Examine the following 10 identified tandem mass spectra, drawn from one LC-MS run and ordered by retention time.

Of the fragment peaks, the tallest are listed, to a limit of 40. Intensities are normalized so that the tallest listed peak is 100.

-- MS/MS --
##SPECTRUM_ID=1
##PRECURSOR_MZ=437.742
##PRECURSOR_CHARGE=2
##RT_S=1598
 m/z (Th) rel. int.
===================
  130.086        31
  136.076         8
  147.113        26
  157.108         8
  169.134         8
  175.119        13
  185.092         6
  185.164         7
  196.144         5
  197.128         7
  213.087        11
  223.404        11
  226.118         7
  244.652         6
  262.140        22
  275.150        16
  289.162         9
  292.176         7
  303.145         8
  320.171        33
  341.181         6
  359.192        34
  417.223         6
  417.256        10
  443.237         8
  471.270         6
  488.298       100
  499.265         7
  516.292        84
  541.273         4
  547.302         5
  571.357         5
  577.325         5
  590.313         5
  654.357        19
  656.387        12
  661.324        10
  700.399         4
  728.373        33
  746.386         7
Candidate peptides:
- RYPVPDK - 0.99
Assignments: a4 = 488.30, b4 = 516.29, y3 = 359.19, b2 = 320.17, b6 = 728.37, y1-17 = 130.09, y1 = 147.11, y2 = 262.14, int PD = 213.09, int PV-28 = 169.13, b2-17 = 303.15, imm Y = 136.08, b4-17 = 499.27, int PV = 197.13, a2 = 292.18, b3 = 417.22, int PD-28 = 185.09, y3-18 = 341.18

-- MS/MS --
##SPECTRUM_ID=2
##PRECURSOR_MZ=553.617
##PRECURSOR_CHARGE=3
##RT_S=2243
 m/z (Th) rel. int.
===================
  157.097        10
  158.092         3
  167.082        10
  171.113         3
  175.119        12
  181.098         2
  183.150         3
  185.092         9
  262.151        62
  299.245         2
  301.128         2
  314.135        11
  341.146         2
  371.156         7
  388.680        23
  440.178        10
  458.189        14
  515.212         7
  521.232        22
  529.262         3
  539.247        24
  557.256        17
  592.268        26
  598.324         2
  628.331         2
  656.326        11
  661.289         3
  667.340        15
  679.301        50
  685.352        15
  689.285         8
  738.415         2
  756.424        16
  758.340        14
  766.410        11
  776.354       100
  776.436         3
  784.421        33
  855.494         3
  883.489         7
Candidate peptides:
- KVPTDGSVVPSAGSDSR - 0.99
Assignments: y8 = 776.35, y2 = 262.15, y7 = 679.30, b8 = 784.42, y6 = 592.27, y8^2 = 388.68, y5 = 521.23, int PTDGSV = 557.26, a8 = 756.42, b7 = 685.35, b7-18 = 667.34, int PTDGS = 458.19, y8-18 = 758.34, y1 = 175.12, b8-18 = 766.41, int PTD = 314.14, int PS-28 = 157.10, int PS-18 = 167.08, int PS = 185.09, b9 = 883.49, int PTDG = 371.16, int PSAGSD = 515.21, a9 = 855.49, y1-17 = 158.09, y7-18 = 661.29, b6 = 598.32

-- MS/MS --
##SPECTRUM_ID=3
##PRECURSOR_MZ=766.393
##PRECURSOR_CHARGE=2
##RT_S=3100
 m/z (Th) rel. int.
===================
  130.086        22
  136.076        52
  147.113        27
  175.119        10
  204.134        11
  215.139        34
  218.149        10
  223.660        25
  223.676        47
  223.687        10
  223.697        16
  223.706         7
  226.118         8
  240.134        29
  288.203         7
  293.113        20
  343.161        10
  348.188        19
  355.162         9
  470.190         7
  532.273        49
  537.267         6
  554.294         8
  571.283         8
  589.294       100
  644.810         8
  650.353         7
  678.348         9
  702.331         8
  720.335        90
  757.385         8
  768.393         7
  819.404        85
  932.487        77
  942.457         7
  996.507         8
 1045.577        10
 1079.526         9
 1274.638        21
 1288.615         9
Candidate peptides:
- EKDNLLVMGPSGSGK - 0.99
Assignments: y7 = 589.29, y8 = 720.34, y9 = 819.40, y10 = 932.49, y6 = 532.27, b2-18 = 240.13, y1 = 147.11, y1-17 = 130.09, y13 = 1274.64, y4 = 348.19, y2 = 204.13, int DNL = 343.16, y11 = 1045.58, b3-18 = 355.16, prec-18^2 = 757.39, y7-18 = 571.28, y8-18 = 702.33, b4-17 = 470.19

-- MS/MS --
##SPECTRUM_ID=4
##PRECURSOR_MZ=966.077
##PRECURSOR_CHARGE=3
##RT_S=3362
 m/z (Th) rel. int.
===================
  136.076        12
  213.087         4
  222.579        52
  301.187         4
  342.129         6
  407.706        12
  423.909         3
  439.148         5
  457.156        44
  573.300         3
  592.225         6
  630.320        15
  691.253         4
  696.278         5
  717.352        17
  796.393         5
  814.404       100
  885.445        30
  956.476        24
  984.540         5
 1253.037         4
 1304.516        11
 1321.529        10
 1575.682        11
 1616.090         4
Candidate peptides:
- MYQGGAGPDMGGAGAPDEDYAAPSGGSGAGPK - 0.90
Assignments: y10 = 814.40, int PDED = 457.16, y11 = 885.45, y12 = 956.48, y9 = 717.35, y8 = 630.32, imm Y = 136.08, y10^2 = 407.71, y17 = 1575.68, b15 = 1321.53, int PDE = 342.13, y10-18 = 796.39, y3 = 301.19, int PD = 213.09, int PDEDYA = 691.25, y7 = 573.30

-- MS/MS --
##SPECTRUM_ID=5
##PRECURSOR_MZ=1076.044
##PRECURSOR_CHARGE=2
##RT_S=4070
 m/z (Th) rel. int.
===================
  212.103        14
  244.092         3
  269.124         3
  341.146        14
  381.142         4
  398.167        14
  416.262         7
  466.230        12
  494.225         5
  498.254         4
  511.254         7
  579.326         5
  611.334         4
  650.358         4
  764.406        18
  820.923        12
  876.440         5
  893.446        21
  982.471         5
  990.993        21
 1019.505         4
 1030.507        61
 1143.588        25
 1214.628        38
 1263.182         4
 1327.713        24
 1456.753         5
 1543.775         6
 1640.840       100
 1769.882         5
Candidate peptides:
- IGPNEPSELAIHENAYGLAR - 0.99
Assignments: y15 = 1640.84, y9 = 1030.51, y11 = 1214.63, y10 = 1143.59, y12 = 1327.71, y18^2 = 990.99, y8 = 893.45, y7 = 764.41, int PNE = 341.15, int GPNE = 398.17, int PN = 212.10, y15^2 = 820.92, b5 = 511.25, y4 = 416.26, y14 = 1543.78, y13 = 1456.75, y18-17^2 = 982.47, b5-17 = 494.23, y16-18^2 = 876.44, y16 = 1769.88, y5 = 579.33, y19^2 = 1019.51, y6 = 650.36, int PSELA = 498.25, int NE = 244.09, int GPN = 269.12

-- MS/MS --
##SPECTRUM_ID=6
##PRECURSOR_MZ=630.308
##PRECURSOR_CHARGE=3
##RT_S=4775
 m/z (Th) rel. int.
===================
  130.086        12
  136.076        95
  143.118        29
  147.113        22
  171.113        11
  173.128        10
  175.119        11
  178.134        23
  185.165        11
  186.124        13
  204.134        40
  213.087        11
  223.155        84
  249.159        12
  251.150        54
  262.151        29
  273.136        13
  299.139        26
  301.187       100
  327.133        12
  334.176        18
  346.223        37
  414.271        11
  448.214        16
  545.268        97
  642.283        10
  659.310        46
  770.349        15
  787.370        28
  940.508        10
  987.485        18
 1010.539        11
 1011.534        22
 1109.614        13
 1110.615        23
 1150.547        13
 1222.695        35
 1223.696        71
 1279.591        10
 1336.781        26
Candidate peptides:
- GIYYIEYSLQNPGESR - 0.99
Assignments: y5 = 545.27, imm Y = 136.08, y6 = 659.31, y2 = 262.15, a2 = 143.12, y7 = 787.37, int YY-28 = 299.14, y9 = 987.49, b3 = 334.18, y4 = 448.21, y7-17 = 770.35, y10 = 1150.55, y5^2 = 273.14, int YY = 327.13, b2 = 171.11, y1 = 175.12, y6-17 = 642.28, y11 = 1279.59

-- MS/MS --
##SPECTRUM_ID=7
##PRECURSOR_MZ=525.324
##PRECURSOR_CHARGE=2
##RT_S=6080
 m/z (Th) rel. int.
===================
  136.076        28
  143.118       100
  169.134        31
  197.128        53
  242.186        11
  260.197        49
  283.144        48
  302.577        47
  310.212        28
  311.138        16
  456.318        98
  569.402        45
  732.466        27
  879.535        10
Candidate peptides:
- GIFYLPVLK - 0.99
Assignments: a2 = 143.12, y4 = 456.32, int PV = 197.13, y2 = 260.20, int FY-28 = 283.14, y5 = 569.40, int PV-28 = 169.13, int LPV = 310.21, imm Y = 136.08, y6 = 732.47, int FY = 311.14, y2-18 = 242.19, y7 = 879.54

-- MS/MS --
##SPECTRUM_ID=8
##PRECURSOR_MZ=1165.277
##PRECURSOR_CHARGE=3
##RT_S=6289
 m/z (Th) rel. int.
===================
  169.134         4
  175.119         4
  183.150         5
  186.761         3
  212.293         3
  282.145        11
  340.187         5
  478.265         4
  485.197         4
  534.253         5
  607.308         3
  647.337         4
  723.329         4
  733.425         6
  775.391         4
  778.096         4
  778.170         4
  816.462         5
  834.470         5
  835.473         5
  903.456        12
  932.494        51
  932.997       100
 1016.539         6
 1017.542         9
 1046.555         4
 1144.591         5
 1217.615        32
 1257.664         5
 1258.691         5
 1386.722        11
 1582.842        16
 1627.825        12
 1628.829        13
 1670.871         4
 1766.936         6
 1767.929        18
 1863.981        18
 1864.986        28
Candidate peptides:
- QVKPTPVTPDGNPVEAPPSPVELQIQQLTEER - 0.90
Assignments: y16^2 isotope = 933.00, y16^2 = 932.49, b12-17 = 1217.62, y16 isotope = 1864.99, y16 = 1863.98, y13 = 1582.84, y7 = 903.46, int PPS = 282.15, y11 = 1386.72, y15 = 1766.94, b7-17 = 733.43, y8 = 1016.54, y10 = 1257.66, y9 = 1144.59, y4 = 534.25, b8-17 = 834.47, y5 = 647.34, y1 = 175.12, y6 = 775.39, int PPSPV = 478.27, b10-17 = 1046.56, int PPSPVE = 607.31

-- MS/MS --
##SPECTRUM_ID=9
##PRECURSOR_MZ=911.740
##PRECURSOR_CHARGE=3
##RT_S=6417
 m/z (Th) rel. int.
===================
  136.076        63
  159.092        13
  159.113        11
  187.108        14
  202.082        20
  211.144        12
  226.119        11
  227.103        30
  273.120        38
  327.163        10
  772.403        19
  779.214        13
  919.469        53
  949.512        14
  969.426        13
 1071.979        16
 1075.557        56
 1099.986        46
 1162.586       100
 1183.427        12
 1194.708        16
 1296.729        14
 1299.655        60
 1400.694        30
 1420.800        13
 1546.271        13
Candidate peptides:
- VSGGAYGGFC[Carbamidomethyl]DFDTHSGVFSFLSYR - 0.90
Assignments: y10 = 1162.59, imm Y = 136.08, y11 = 1299.66, y9 = 1075.56, y7 = 919.47, y19^2 = 1099.99, int SGGA = 273.12, y12 = 1400.69, int SGG = 202.08, y6 = 772.40, b2 = 187.11, y16^2 = 969.43, b3-18 = 226.12, a2 = 159.11

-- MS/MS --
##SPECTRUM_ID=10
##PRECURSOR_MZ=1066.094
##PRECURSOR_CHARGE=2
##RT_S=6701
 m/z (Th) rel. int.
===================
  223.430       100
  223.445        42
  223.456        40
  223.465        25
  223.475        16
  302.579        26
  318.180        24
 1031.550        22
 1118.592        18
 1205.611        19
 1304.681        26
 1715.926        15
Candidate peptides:
- LGFVPTIVVSSPQAAEQFLK - 0.90
Assignments: y12 = 1304.68, b3 = 318.18, y9 = 1031.55, y11 = 1205.61

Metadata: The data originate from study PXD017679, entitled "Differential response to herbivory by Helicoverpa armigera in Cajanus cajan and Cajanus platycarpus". Source organism: Cajanus cajan. Digestion: trypsin. The peptides were measured on Q Exactive HF.